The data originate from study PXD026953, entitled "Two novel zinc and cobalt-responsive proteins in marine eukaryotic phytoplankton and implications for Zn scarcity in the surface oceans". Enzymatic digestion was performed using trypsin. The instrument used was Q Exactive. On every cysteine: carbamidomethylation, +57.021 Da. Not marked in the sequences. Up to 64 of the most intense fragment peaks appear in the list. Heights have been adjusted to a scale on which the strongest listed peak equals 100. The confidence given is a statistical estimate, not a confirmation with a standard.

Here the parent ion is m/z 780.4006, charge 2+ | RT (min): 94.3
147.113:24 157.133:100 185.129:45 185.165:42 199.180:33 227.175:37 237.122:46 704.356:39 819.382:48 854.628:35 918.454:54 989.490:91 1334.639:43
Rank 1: ALESGLAVDSGNADLK, 0.90
Theoretical neutral mass: 1558.7839 Da
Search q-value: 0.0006
Protein: Uncharacterized protein (THAPSDRAFT_25861, B8CGE1)
Neutral mass: 1558.787 Da
Assignments: 147.113 [y1] | 157.133 [a2] | 185.129 [b2] | 704.356 [y7] | 819.382 [y8] | 918.454 [y9] | 989.490 [y10]